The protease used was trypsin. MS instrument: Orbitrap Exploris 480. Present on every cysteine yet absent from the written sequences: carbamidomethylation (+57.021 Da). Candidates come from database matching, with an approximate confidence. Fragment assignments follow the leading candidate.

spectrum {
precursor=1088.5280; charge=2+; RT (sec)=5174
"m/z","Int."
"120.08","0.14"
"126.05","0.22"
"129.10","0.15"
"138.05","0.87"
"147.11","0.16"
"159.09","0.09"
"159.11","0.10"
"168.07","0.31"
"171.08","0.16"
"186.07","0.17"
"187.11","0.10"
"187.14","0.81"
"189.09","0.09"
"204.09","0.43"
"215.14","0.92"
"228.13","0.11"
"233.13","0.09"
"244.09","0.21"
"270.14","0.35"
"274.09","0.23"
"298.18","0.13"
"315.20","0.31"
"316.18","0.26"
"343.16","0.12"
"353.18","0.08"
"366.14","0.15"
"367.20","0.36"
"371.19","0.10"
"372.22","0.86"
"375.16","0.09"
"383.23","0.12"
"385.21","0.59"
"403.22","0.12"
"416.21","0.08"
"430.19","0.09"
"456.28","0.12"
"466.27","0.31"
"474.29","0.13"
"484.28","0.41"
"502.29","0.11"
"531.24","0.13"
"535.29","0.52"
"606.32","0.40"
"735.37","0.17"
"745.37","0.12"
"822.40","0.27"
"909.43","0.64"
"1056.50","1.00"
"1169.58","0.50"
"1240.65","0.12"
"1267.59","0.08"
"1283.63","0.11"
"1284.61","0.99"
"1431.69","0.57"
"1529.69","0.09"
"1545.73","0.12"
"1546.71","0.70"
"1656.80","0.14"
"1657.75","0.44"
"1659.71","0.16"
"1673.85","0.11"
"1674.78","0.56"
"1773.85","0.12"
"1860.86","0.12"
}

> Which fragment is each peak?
{"147.11": "y1 +K", "315.20": "y3 +PA", "372.22": "y4 +G", "535.29": "y5 +Y", "606.32": "y6 +A", "735.37": "y7 +E", "822.40": "y8 +S", "909.43": "y9 +S", "1056.50": "y10 +F", "1169.58": "y11 +L", "1284.61": "y12 +N[+0.9840]", "1431.69": "y13 +F", "1546.71": "y14 +D", "1674.78": "y15 +Q", "1860.86": "y17 +SV", "215.14": "b2 +TL", "316.18": "b3 +T", "403.22": "b4 +S", "502.29": "b5 +V", "745.37": "b7 +QD", "129.10": "y1-H2O", "1267.59": "y12-NH3", "1529.69": "y14-NH3", "1657.75": "y15-NH3", "298.18": "b3-H2O", "385.21": "b4-H2O", "484.28": "b5-H2O", "187.14": "a2", "474.29": "a5", "171.08": "internal TS-H2O", "189.09": "internal TS", "228.13": "internal VQ", "244.09": "internal QD", "343.16": "internal VQD", "416.21": "internal TSVQ", "430.19": "internal SVQD", "120.08": "imm(F)"}

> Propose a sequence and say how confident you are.
* TLTSVQDFN[+0.9840]LFSSEAYGPAK, very strong

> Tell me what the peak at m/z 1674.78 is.
The peak at m/z 1674.78 comes from y15, that is, the last 15 residues (QDFNLFSSEAYGPAK), charge 1+.